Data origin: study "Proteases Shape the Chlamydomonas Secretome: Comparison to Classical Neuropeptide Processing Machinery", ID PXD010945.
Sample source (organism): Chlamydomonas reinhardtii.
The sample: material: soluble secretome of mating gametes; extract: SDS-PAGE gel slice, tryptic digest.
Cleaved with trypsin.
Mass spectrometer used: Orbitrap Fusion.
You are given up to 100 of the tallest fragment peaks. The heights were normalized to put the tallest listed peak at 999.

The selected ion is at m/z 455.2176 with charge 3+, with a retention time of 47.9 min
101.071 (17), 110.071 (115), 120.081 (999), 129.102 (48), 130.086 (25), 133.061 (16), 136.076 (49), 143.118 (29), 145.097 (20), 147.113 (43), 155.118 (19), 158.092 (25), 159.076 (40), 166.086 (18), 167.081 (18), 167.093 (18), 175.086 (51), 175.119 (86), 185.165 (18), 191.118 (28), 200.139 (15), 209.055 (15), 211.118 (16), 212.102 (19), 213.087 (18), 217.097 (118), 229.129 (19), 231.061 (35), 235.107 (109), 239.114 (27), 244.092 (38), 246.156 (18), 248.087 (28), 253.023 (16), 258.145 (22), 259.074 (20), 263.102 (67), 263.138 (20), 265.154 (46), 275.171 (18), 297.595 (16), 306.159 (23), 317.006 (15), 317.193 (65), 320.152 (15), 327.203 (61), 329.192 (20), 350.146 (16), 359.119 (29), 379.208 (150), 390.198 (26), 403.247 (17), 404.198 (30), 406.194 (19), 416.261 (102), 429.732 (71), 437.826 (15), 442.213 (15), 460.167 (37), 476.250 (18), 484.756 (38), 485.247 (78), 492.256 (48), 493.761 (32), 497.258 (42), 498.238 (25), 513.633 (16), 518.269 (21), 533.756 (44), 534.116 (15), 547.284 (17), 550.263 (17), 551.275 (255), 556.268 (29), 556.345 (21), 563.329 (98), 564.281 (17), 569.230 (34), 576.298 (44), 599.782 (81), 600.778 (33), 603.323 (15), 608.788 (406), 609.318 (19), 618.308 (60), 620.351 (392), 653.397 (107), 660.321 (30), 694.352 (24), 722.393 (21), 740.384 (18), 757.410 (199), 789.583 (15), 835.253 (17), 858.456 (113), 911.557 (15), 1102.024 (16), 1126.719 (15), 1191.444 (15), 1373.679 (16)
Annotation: imm. F at 120.08, y11²⁺ at 608.79, y6 at 620.35, y10²⁺ at 551.28, y7 at 757.41, y7²⁺ at 379.21, imm. H at 110.07, y8 at 858.46, a2 at 235.11, y4 at 416.26, y5 at 563.33, y1 at 175.12, y11-H2O²⁺ at 599.78, y9-NH3²⁺ at 485.25, y8²⁺ at 429.73, b2 at 263.10, y3 at 317.19, int DQ at 244.09, y9-H2O²⁺ at 484.76, int DDQT at 460.17, int DD at 231.06, y9²⁺ at 493.76, int DDQ at 359.12, int TH at 239.11, y1-NH3 at 158.09, y2-NH3 at 229.13, y11³⁺ at 406.19, y2 at 246.16, y7-NH3 at 740.38, imm. Q at 101.07, int TH-CO at 211.12, y6-NH3 at 603.32
Proposed sequence: FDDQTHGFVAAR
Posterior probability: 0.99
Elemental formula: C60H86N18O19
Precursor error: -0.5 ppm
Cleavages seen: 11 of 11
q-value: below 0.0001
Residues the ladder does not order: none